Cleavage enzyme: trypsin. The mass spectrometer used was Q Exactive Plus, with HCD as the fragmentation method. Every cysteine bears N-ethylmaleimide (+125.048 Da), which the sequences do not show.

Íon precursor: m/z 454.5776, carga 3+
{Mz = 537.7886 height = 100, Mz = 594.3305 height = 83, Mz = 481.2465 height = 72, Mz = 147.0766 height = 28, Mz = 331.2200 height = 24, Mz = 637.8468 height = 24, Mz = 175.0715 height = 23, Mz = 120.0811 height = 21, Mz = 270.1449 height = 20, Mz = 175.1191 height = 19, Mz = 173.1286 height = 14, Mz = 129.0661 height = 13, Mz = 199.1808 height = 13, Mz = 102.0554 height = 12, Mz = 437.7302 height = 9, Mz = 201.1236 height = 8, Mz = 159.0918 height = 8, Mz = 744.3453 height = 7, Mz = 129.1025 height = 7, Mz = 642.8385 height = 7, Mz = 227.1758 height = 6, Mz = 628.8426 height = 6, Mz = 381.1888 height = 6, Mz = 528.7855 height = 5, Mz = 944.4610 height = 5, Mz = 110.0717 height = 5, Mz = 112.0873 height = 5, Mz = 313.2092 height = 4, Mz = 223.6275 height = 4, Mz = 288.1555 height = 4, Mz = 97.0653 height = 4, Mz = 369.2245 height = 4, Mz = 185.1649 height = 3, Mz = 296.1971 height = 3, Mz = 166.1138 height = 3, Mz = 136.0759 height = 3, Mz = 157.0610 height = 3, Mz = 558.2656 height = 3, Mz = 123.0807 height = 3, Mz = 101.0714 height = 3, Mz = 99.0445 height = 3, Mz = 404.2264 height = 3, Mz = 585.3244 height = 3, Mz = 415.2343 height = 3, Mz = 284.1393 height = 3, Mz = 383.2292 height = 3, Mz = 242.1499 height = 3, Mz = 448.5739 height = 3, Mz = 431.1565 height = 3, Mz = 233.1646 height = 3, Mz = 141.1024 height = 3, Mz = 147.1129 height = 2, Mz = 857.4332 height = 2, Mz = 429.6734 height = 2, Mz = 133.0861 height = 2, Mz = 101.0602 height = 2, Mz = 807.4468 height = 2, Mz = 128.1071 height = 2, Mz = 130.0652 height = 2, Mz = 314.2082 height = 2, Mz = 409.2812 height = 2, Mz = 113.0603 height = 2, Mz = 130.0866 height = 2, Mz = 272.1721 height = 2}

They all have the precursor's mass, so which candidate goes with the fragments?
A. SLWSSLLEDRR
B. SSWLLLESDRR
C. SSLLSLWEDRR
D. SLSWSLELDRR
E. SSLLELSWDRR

C.

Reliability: 0.99
Ions assigned: Imm-E at 102.0554, Imm-R-NH3 at 112.0873, a2+ at 147.0766, b2-H2O+ at 157.0610, Imm-W at 159.0918, y2++ at 166.1138, internal-SL-CO at 173.1286, b2+ at 175.0715, y1+ at 175.1191, internal-LL-CO at 199.1808, internal-SL at 201.1236, y3++ at 223.6275, internal-LL at 227.1758, b3-H2O+ at 270.1449, b3+ at 288.1555, internal-SLL-H2O at 296.1971, y2-H2O+ at 313.2092, internal-SLL at 314.2082, y2+ at 331.2200, y5++ at 381.1888, b4-H2O+ at 383.2292, internal-WED at 431.1565, y6++ at 437.7302, p-H2O+++ at 448.5739, y7++ at 481.2465, y8-H2O++ at 528.7855, y8++ at 537.7886, y4-NH3+ at 558.2656, y9-H2O++ at 585.3244, y9++ at 594.3305, y10-H2O++ at 628.8426, y10++ at 637.8468, y5-NH3+ at 744.3453, y6-NH3+ at 857.4332, y7-NH3+ at 944.4610